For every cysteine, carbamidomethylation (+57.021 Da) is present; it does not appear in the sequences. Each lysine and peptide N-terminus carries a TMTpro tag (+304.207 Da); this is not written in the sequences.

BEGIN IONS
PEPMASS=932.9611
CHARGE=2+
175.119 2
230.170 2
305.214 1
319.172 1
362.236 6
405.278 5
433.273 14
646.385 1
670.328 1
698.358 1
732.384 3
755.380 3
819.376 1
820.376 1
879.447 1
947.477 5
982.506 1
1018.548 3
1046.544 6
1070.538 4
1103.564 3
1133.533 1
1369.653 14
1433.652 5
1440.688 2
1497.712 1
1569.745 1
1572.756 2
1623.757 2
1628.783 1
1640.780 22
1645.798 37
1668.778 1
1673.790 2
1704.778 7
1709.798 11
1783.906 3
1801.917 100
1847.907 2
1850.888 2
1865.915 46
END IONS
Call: GAP[Oxidation]GESGAVGPAGAM[Oxidation]GSR
Certainty: very weak, 30%
Other possibilities: GAP[Oxidation]GESGAVGP[Oxidation]AGAMGSR (very weak, 5%)
Same sequence; the site is what is uncertain.
Measured neutral mass: 1863.908 Da
What each peak is for the first candidate:
m/z 433.27: b2
m/z 1046.54: b9
m/z 362.24: b1
m/z 405.28: a2
m/z 947.48: b8
m/z 1018.55: a9
m/z 732.38: b5
m/z 755.38: y9-64
m/z 1103.56: b10
m/z 175.12: y1
m/z 698.36: y8-64
m/z 1133.53: y13
m/z 982.51: y12-64
m/z 305.21: cleaved tag
m/z 319.17: y3
m/z 819.38: y9

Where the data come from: The sample is from Python bivittatus. Conditions of this sample: material: heart ventricle tissue; mixed: pooled feeding timepoints (TMT multiplex). Protease for the digest: trypsin. Instrument of acquisition: Q Exactive HF-X. These are deconvoluted peaks, so an ion of higher charge, the precursor included, can appear at its 1+ m/z.